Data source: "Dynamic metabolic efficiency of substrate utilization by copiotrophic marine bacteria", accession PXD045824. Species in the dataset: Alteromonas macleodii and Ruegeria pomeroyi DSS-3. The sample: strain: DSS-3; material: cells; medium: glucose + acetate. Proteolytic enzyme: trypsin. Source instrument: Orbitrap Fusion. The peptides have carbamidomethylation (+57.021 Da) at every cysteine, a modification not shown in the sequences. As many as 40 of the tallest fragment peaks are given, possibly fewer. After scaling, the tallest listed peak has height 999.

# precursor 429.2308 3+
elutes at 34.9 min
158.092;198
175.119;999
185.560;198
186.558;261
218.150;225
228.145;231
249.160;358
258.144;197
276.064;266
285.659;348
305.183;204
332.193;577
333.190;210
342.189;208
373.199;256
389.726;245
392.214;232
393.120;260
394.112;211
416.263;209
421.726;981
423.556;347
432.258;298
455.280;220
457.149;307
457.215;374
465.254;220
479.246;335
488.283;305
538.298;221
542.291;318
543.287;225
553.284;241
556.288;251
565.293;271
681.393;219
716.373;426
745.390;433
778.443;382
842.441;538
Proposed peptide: RAEGRPMAIER - 0.99
Theoretical neutral mass: 1284.6721 Da | Backbone bonds with an ion: 6 of 10 | Protein match: Transcriptional regulator, GntR family (SPO1842, Q5LSC6) | Protein's organism: Ruegeria pomeroyi | Precursor neutral mass: 1284.671 Da | Order taken from the database: G4-R5, P6-M7, A8-E10
Peak annotations:
y1	175.119
y4	488.283
y6	716.373
y8++	465.254
y10++	565.293
b2	228.145
b5++	285.659
b10++	556.288
y1-NH3	158.092
b5-NH3	553.284
p-NH3+++	423.556